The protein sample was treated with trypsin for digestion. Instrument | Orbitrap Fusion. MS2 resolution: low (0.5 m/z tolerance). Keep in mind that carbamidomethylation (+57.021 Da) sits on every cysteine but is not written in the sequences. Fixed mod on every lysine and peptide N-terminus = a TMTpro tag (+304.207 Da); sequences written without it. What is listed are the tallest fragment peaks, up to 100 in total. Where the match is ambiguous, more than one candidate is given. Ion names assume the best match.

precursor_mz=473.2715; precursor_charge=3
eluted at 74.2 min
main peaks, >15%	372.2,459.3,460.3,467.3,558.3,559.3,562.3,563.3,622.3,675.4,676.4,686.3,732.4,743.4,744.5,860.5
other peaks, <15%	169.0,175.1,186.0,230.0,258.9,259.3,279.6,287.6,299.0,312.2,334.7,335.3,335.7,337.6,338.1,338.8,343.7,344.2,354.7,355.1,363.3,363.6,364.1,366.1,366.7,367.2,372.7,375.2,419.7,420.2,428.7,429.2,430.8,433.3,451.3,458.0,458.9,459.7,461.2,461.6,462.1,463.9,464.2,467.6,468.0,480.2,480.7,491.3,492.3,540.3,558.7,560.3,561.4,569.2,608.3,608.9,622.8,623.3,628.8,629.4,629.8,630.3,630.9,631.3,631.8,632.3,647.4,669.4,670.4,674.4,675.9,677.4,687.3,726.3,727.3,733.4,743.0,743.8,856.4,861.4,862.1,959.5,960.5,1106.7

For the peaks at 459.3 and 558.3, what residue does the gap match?
The gap equals 99.0 and corresponds to valine (V), which has a residue mass of 99.1.

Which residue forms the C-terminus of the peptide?
R, that is, arginine.

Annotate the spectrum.
- 175.1: y1
- 279.6: y4++
- 312.2: y2
- 343.7: y5++
- 366.7: b4++
- 372.2: y6++
- 428.7: y7++
- 430.8: b5++
- 459.3: y3
- 464.2: y8++
- 467.3: precursor-H2O+++
- 491.3: b1
- 492.3: b1 13C
- 558.3: y4
- 562.3: b2
- 563.3: b2 13C
- 622.3: b8++
- 669.4: y5-NH3
- 675.4: b3
- 686.3: y5
- 687.3: y5 13C
- 726.3: y6-NH3
- 727.3: y6-NH3 13C
- 732.4: b4
- 733.4: b4 13C
- 743.4: y6
- 856.4: y7
- 860.5: b5
- 861.4: b5 13C
- 959.5: b6
- 960.5: b6 13C
- 1106.7: b7

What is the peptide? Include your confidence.
- WALGQVFHR: 0.99

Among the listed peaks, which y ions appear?
y1, y2, y3, y4, y5, y6, y7 and y8.

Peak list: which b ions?
b1, b2, b3, b4, b5, b6, b7 and b8.

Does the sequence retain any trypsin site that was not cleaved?
None.

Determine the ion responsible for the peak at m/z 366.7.
The annotation at m/z 366.7 is b4++, which stands for the first 4 residues (WALG), charge 2+.